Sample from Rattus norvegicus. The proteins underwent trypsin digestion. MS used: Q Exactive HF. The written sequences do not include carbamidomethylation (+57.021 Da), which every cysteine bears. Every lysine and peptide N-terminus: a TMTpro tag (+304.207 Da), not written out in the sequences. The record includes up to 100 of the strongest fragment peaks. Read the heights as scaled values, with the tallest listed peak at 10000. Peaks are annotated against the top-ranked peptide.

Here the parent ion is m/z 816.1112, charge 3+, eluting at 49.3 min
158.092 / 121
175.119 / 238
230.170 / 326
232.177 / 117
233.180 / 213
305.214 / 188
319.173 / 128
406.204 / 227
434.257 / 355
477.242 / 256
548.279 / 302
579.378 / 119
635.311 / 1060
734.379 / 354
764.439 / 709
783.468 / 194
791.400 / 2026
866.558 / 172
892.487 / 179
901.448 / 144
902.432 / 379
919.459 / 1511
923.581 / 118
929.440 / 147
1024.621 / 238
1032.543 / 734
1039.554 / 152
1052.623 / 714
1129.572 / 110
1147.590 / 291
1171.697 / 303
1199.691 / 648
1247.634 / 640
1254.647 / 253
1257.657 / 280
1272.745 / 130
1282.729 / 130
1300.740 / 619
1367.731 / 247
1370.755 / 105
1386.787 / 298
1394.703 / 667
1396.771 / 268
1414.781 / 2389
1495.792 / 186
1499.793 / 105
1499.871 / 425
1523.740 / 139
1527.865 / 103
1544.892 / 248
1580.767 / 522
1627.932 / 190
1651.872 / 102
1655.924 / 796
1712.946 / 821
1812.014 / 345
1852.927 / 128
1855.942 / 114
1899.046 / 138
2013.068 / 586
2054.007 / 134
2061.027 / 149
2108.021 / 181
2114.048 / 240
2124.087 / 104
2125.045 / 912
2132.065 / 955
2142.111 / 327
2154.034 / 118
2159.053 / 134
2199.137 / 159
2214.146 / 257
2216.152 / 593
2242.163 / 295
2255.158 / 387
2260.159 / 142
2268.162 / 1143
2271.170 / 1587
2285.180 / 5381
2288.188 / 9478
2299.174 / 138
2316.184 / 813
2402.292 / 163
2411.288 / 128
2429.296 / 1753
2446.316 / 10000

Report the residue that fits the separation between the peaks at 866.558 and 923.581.
Here the gap is 57.023, a match for glycine (G) with its residue mass of 57.021.

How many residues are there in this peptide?
18 residues.

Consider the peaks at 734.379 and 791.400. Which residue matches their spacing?
The residue mass of glycine (G) is 57.021, which matches the gap of 57.021.

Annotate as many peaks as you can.
158.092 y1-NH3 | 175.119 y1 | 305.214 intact tag | 319.173 y3 | 406.204 y4 | 434.257 b1 | 477.242 y5 | 548.279 y6 | 635.311 y7 | 734.379 y8 | 764.439 b8^2+ | 791.400 y9 | 866.558 b2 | 901.448 y10-H2O | 902.432 y10-NH3 | 919.459 y10 | 923.581 b3 | 1024.621 a4 | 1032.543 y11 | 1052.623 b4 | 1171.697 a5 | 1199.691 b5 | 1247.634 y13 | 1272.745 a6 | 1282.729 b6-H2O | 1300.740 b6 | 1386.787 a7 | 1394.703 y14 | 1396.771 b7-H2O | 1414.781 b7 | 1499.871 a8 | 1523.740 y15 | 1527.865 b8 | 1580.767 y16 | 1627.932 a9 | 1655.924 b9 | 1712.946 b10 | 1812.014 b11 | 1899.046 b12 | 2013.068 y17 | 2446.316 parent

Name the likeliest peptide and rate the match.
EKGEFTNLQGVSAASSGR
Estimated confidence: 99%
Also possible: nothing close

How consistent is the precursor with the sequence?
The calculated value is m/z 816.1109, and the resulting error is +0.4 ppm.

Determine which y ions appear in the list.
y1, y3, y4, y5, y6, y7, y8, y9, y10, y11, y13, y14, y15, y16 and y17.

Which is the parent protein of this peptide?
RING-type E3 ubiquitin transferase (Trim3, G3V8D6), residues 488 to 505.

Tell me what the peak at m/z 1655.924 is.
m/z 1655.924 represents b9, namely the first 9 residues (EKGEFTNLQ), charge 1+.